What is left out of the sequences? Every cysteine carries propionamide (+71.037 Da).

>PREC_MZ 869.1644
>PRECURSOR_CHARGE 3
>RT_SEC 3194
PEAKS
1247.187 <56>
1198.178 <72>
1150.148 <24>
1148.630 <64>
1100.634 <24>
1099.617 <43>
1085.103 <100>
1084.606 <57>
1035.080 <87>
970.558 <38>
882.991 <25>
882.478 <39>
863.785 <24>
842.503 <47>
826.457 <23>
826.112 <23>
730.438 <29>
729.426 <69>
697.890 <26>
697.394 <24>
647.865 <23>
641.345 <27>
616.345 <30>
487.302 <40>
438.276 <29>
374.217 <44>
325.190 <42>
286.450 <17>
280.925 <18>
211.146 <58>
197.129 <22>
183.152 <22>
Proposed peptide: IPVQVGGGIRDMAVIEQLLELGAAR (confidence 0.90)
Modifications: none; Calculated mass: 2604.4421 Da; Error: +11.2 ppm; Matched intensity: 77%; Cleavages seen: 12 of 24; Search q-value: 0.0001; From protein: 1-(5-phosphoribosyl)-5-[(5-phosphoribosylamino)methylideneamino] imidazole-4-carboxamide isomerase (hisA, A0A1M6IUJ5); Position in protein: 75-99; Neutral mass: 2604.471 Da; Order not shown by the fragments: I1-P2, G6-V14, G22-R25
Ions assigned: 183.152 a2, 197.129 int PV, 211.146 b2, 325.190 int PVQ, 374.217 y4, 438.276 b4, 487.302 y5, 616.345 y6, 647.865 y12-17(2+), 697.394 b14(2+), 697.890 b14(2+) isotope, 729.426 y7, 842.503 y8, 882.478 b17(2+), 970.558 y9, 1035.080 y20(2+), 1084.606 y21(2+), 1085.103 y21(2+) isotope, 1099.617 y10, 1148.630 y22(2+), 1198.178 y23(2+)

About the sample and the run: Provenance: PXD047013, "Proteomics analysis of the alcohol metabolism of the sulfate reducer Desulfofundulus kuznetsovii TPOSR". Taxonomy: Desulfofundulus sp. TPOSR. The sample: strain: TPOSR (DSM 110707); genome: GCF_011393055.1; material: cells; treatment: lactate (20 mM) as electron donor; time: mid-exponential phase. Digest: trypsin. Spectra were recorded on Orbitrap Exploris 480 using HCD fragmentation.